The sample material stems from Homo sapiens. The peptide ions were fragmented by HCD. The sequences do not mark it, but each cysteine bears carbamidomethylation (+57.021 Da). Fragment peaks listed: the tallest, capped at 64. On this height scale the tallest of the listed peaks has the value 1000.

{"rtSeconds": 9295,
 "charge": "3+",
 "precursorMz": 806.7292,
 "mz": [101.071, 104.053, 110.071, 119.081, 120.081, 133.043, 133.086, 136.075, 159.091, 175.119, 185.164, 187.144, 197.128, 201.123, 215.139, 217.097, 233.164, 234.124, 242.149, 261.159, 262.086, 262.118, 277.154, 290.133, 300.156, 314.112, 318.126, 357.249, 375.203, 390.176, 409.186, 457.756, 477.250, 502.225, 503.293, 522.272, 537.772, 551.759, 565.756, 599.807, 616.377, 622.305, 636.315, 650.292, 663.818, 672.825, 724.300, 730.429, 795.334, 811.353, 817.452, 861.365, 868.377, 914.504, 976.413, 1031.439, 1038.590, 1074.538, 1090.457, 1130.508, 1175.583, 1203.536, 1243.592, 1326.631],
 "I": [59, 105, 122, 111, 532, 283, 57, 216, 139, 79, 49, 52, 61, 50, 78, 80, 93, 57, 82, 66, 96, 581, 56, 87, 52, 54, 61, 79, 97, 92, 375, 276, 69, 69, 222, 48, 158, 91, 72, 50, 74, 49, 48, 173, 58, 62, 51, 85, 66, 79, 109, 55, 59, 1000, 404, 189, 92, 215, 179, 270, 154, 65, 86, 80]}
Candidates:
1) MWN[Deamidated]QHLGYVLTCPSNLGTGLR: more likely than not
2) MWNQ[Deamidated]HLGYVLTCPSNLGTGLR: less likely
Protein match: Creatine kinase M-type (CKM, P06732) | Location: 272-292 | Taxon: Homo sapiens | Observed mass: 2417.166 Da
Fragment assignments (best match):
y1: 175.119
y5: 503.293
y6: 616.377
y8: 817.452
y9: 914.504
y9++: 457.756
y10: 1074.538
y10++: 537.772
y11: 1175.583
b2: 318.126
b6: 811.353
b7: 868.377
b8: 1031.439
b9: 1130.508
b9++: 565.756
b10: 1243.592
b10++: 622.305
b11++: 672.825
b11-H2O: 1326.631
b11-H2O++: 663.818
a2: 290.133
int LT-CO: 187.144
int LT-H2O: 197.128
int LT: 215.139
int TC: 262.086
immonium Q: 101.071
immonium M: 104.053
immonium H: 110.071
immonium C(cam): 133.043
immonium Y: 136.075
immonium W: 159.091
Probably mixed in: FNFLNPNDPYHAY (2+, m/z 806.37): b2 262.118, y3 390.176, b3 409.186, b4 522.272, b5 636.315, y5 650.292, y8 976.413, y9 1090.457, y10 1203.536